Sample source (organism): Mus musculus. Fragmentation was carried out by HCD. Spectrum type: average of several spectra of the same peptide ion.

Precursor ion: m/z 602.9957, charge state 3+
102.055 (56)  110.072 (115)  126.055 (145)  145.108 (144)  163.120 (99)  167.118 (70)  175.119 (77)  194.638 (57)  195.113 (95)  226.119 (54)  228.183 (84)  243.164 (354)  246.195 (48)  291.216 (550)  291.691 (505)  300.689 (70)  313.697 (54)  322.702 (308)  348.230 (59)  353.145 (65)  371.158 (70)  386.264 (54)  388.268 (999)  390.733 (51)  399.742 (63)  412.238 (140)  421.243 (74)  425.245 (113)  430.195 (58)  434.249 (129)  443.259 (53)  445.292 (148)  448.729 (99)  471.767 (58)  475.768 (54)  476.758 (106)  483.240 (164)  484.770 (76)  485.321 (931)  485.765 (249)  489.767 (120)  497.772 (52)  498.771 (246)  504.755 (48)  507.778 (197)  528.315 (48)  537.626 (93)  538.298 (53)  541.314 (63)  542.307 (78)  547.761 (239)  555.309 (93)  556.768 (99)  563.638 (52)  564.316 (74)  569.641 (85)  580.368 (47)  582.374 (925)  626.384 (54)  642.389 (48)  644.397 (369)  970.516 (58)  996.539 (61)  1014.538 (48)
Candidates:
1. [+144.1021]-K[+144.1021]GTS[+79.9663]PGSELPPPK[+144.1021] (90%)
2. [+144.1021]-K[+144.1021]GT[+79.9663]SPGSELPPPK[+144.1021] (10%)
The doubt is over which residue is modified.
Modified residues: an iTRAQ 4-plex tag on the N-terminus, an iTRAQ 4-plex tag on K1, phosphorylation on S4 and an iTRAQ 4-plex tag on K13; Formula: C69[13C]9H132N18[15N]3O25P; Calculated mass: 1805.9654 Da; Bonds covered: 6 of 12; Protein match: Protein PRRC2A (Prrc2a, Q7TSC1); Position in protein: 375-387; Taxon: Mus musculus; Order not fixed by the main ion series: K1-G6, S7-E8
Assigned peaks (top candidate): Imm-E at 102.055, whole tag at 145.108, int(PP-28) at 167.118, y2^2 at 194.638, int(PP) at 195.113, y3^2 at 243.164, y1 at 291.216, y4^2 at 291.691, b4-98^2 at 322.702, y5^2 at 348.230, int(PGSE) at 371.158, y2 at 388.268, b6-98^2 at 399.742, b7-98^2 at 443.259, b6^2 at 448.729, b7-18^2 at 483.240, y3 at 485.321, b8-98^2 at 507.778, b8-18^2 at 547.761, b8^2 at 556.768, b9-98^2 at 564.316, y4 at 582.374, b4-98 at 644.397, b8-98 at 1014.538